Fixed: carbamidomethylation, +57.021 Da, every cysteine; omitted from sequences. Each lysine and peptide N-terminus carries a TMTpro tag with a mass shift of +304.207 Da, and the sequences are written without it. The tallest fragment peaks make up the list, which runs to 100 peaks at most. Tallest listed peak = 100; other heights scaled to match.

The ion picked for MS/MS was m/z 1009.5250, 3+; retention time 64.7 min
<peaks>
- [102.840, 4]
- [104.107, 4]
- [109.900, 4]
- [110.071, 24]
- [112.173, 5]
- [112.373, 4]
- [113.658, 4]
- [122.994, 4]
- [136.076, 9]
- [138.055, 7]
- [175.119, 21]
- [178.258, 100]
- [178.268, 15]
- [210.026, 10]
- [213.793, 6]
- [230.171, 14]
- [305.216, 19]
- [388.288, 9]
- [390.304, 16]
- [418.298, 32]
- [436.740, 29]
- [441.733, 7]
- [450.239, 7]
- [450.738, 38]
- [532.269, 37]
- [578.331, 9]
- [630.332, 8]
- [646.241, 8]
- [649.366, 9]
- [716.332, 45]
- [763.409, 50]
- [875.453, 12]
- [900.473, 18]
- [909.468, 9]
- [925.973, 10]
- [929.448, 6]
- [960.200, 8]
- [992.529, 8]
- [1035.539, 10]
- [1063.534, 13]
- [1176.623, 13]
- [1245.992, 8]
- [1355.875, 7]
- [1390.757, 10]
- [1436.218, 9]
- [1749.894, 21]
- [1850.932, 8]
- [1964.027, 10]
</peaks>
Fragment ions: 175.119: y1 +R, 716.332: y7, 1390.757: y10 +ELK, 1749.894: y13 +PMM, 875.453: y13(2+), 1850.932: y14 +T, 925.973: y14(2+), 1964.027: y15 +I, 418.298: b1 +I, 578.331: b2 +C, 649.366: b3 +A, 763.409: b4 +N, 900.473: b5 +H, 450.738: b5(2+), 1063.534: b6 +Y, 532.269: b6(2+), 1176.623: b7 +I, 441.733: b5-18(2+), 630.332: b8-18(2+), 390.304: a1, 1035.539: a6, 110.071: H immonium, 136.076: Y immonium, 305.216: tag ion
Candidate: ICANHYITPMMELKPNAGSDR (confidence 99%)
PTMs: only the fixed ones | Formula: C118[13C]14H214N32[15N]4O38S3 | Share of listed intensity explained: 61% | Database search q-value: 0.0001 | Stretches of unproven order: P9-M11, E12-K14, P15-D20

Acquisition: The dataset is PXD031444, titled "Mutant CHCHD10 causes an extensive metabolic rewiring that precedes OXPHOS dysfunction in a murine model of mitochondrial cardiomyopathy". Sampled organism(s): Mus musculus. Sample details: material: heart. Proteins were subjected to digestion with trypsin. Mass spectrometer: Orbitrap Fusion Lumos. Fragmentation method: HCD.